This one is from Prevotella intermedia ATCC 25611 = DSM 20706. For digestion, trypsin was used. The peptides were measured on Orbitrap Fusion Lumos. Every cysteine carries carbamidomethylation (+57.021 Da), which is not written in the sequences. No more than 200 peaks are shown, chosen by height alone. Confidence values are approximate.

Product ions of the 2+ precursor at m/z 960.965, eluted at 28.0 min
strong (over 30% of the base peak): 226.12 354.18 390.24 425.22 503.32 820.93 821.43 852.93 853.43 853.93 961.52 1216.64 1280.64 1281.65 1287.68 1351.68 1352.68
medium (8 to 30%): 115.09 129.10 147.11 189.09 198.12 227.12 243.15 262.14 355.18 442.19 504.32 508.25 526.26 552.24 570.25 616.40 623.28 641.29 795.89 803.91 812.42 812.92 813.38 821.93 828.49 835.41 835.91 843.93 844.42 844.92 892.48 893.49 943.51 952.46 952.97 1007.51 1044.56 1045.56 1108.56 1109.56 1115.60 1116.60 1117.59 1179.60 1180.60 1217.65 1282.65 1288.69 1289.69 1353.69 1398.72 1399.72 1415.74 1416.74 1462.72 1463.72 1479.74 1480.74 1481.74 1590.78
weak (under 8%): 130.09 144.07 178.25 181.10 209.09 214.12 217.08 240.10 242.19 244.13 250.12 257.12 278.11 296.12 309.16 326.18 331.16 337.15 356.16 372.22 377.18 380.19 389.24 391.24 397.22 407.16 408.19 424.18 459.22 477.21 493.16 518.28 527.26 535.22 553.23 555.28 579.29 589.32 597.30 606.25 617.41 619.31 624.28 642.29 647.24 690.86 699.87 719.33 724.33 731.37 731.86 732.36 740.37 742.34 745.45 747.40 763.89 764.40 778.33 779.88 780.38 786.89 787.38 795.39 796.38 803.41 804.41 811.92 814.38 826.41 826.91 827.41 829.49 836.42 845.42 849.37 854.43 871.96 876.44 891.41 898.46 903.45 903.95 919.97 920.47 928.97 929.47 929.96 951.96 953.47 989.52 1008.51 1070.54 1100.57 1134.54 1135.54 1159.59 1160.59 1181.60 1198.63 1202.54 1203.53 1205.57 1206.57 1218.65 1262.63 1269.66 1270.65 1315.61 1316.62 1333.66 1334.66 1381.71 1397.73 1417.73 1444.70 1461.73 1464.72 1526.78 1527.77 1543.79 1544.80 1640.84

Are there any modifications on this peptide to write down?
Yes, it is modified: oxidation on M11.

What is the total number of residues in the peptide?
Length: 17 residues.

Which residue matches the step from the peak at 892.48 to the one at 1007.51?
The match is aspartate (D): gap 115.03, residue mass 115.03.

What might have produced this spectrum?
{"DTPQQATATDM[Oxidation]EILKDK": "99%"}

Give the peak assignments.
129.10	y1-H2O
130.09	y1-NH3
147.11	y1
189.09	a2
198.12	int PQ-CO
217.08	b2
226.12	int PQ
227.12	int PQ iso1
242.19	int LK
244.13	y2-H2O
257.12	int QQ
262.14	y2
296.12	b3-H2O
354.18	int PQQ
355.18	int PQQ iso1
372.22	y3-H2O
390.24	y3
391.24	y3 iso1
424.18	b4-H2O
425.22	int PQQA
442.19	b4
493.16	int TDM[Oxidation]E
503.32	y4
504.32	y4 iso1
526.26	int PQQAT
527.26	int PQQAT iso1
552.24	b5-H2O
553.23	b5-NH3
570.25	b5
597.30	int PQQATA
616.40	y5
617.41	y5 iso1
623.28	b6-H2O
624.28	b6-H2O iso1
641.29	b6
642.29	b6 iso1
724.33	b7-H2O
731.37	y13-H2O 2+
731.86	y13-NH3 2+
732.36	y13-NH3 2+ iso1
740.37	y13 2+
742.34	b7
745.45	y6
795.89	y14-NH3 2+
813.38	b8
814.38	b8 iso1
820.93	y15-CH4SO 2+
821.43	y15-CH4SO 2+ iso1
821.93	y15-CH4SO 2+ iso2
828.49	y7-CH4SO
829.49	y7-CH4SO iso1
843.93	y15-H2O 2+
844.42	y15-NH3 2+
844.92	y15-NH3 2+ iso1
845.42	y15-NH3 2+ iso2
852.93	y15 2+
853.43	y15 2+ iso1
853.93	y15 2+ iso2
854.43	y15 2+ iso3
892.48	y7
893.49	y7 iso1
903.45	y16 2+
903.95	y16 2+ iso1
928.97	precursor-CH4SO 2+
929.47	precursor-CH4SO 2+ iso1
929.96	precursor-CH4SO 2+ iso2
943.51	y8-CH4SO
951.96	precursor-H2O 2+
952.46	precursor-H2O 2+ iso1
952.97	precursor-H2O 2+ iso2
953.47	precursor-H2O 2+ iso3
1007.51	y8
1008.51	y8 iso1
1044.56	y9-CH4SO
1045.56	y9-CH4SO iso1
1108.56	y9
1109.56	y9 iso1
1115.60	y10-CH4SO
1116.60	y10-CH4SO iso1
1179.60	y10
1180.60	y10 iso1
1181.60	y10 iso2
1216.64	y11-CH4SO
1217.65	y11-CH4SO iso1
1218.65	y11-CH4SO iso2
1262.63	y11-H2O
1280.64	y11
1281.65	y11 iso1
1282.65	y11 iso2
1287.68	y12-CH4SO
1288.69	y12-CH4SO iso1
1289.69	y12-CH4SO iso2
1333.66	y12-H2O
1334.66	y12-H2O iso1
1351.68	y12
1352.68	y12 iso1
1353.69	y12 iso2
1415.74	y13-CH4SO
1416.74	y13-CH4SO iso1
1417.73	y13-CH4SO iso2
1461.73	y13-H2O
1462.72	y13-NH3
1463.72	y13-NH3 iso1
1464.72	y13-NH3 iso2
1479.74	y13
1480.74	y13 iso1
1481.74	y13 iso2
1543.79	y14-CH4SO
1544.80	y14-CH4SO iso1
1590.78	y14-NH3

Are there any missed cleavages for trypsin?
Uncut after K15; total 1.

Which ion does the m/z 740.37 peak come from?
The ion at m/z 740.37 is y13 2+, corresponding to the last 13 residues (QATATDMEILKDK), charge 2+.